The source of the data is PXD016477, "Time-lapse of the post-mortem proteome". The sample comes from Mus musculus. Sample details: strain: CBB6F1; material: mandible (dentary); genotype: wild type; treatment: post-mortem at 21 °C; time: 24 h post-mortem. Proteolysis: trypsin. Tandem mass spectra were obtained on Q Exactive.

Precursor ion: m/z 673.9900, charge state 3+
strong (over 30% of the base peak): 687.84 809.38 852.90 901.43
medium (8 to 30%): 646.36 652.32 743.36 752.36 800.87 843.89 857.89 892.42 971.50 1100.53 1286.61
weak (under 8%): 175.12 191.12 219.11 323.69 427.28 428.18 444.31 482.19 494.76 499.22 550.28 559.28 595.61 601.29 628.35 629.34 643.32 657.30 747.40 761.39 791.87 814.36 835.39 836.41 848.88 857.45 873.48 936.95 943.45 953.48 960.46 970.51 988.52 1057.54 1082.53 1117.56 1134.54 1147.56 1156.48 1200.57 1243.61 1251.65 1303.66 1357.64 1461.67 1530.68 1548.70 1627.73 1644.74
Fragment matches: 175.12 y1, 191.12 a2, 219.11 b2, 323.69 y5++, 427.28 y3-NH3, 428.18 int(PSNE), 444.31 y3, 494.76 y8++, 499.22 int(PSNEA), 550.28 y9-H2O++, 559.28 y9++, 601.29 y15+++, 628.35 y5-H2O, 629.34 y5-NH3, 643.32 y10-H2O++, 646.36 y5, 652.32 y10++, 687.84 y11++, 743.36 y12-H2O++, 752.36 y12++, 761.39 y6, 800.87 y13-NH3++, 809.38 y13++, 843.89 y14-H2O++, 852.90 y14++, 857.45 y7-NH3, 892.42 y15-H2O++, 901.43 y15++, 936.95 y16++, 970.51 y8-H2O, 971.50 y8-NH3, 988.52 y8, 1100.53 y9-NH3, 1117.56 y9, 1286.61 y10-NH3
Peptide: FAPSNEAWENLDSDIRR (99%)
Mods: none | Molecular formula: C87H130N26O30 | Monoisotopic mass: 2018.9446 Da | Mass error: +1.8 ppm | Bonds covered: 13 of 16 | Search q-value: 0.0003 | Cleavage: one end was not made by the enzyme | Stretches of unproven order: N10-L11, S13-D14, I15-R16